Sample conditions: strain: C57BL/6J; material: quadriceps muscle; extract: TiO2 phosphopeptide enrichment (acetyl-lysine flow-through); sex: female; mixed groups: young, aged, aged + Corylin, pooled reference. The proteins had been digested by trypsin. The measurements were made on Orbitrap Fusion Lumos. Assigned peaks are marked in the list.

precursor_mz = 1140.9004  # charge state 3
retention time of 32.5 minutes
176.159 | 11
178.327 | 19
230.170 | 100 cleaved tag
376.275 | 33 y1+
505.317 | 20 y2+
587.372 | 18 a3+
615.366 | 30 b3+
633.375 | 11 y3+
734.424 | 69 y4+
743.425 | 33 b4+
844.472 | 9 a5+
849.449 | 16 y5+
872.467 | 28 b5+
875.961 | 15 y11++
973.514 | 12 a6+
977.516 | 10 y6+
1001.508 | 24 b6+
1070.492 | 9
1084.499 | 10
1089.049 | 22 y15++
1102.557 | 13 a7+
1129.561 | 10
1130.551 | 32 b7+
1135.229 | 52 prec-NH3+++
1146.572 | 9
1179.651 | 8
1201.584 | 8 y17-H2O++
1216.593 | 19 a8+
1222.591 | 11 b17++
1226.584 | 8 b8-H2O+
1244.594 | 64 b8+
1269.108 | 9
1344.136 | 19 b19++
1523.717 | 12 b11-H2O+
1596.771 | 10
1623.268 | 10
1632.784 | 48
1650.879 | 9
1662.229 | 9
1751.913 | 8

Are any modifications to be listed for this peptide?
The answer is yes: acetylation on the N-terminus, a TMT 6/10/11-plex tag on K3, a TMT 6/10/11-plex tag on K17 and a TMT 6/10/11-plex tag on K23.

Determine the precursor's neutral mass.
The expression (m/z − 1.00728) × 3 evaluates to 3419.679 Da.

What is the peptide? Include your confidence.
[Acetyl]-SQK[TMT6plex]QEEENPAEETGEEK[TMT6plex]QDTQEK[TMT6plex], high, 99%

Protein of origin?
Alpha-endosulfine (Ensa, P60840), residues 2 to 24.

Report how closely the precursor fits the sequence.
Error in ppm: +0.3 (calculated m/z 1140.9001).

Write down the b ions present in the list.
b3, b4, b5, b6, b7, b8, b17 and b19.